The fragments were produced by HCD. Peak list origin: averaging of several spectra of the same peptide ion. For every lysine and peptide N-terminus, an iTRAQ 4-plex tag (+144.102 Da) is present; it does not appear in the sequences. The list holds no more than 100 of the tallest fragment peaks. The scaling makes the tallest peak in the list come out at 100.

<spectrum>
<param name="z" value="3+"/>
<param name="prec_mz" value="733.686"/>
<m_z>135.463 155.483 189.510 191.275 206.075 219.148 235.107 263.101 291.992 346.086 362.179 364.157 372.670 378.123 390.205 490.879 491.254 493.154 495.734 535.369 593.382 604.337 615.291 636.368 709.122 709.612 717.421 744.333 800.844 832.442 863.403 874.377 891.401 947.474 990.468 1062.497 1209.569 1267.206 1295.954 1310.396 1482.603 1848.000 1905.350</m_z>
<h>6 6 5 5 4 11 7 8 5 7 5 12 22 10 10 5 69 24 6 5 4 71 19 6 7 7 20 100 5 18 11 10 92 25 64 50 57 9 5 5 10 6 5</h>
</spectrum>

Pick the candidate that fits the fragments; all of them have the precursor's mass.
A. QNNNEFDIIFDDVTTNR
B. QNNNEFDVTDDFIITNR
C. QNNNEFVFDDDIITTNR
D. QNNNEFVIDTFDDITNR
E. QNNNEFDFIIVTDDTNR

Which one? C, QNNNEFVFDDDIITTNR.

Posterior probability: 99%
Identified fragments:
744.333  b5+
891.401  b6+
604.337  y5+
491.254  y4+
990.468  b7+
1209.569  y10+
1062.497  y9+
947.474  y8+
493.154  int(FDDD)
717.421  y6+
615.291  b4+
832.442  y7+
863.403  a6+
390.205  y3+
874.377  b6-NH3+
378.123  int(FDD)
1482.603  b11+
263.101  int(FD)
235.107  int(FD-CO)
346.086  int(DDD)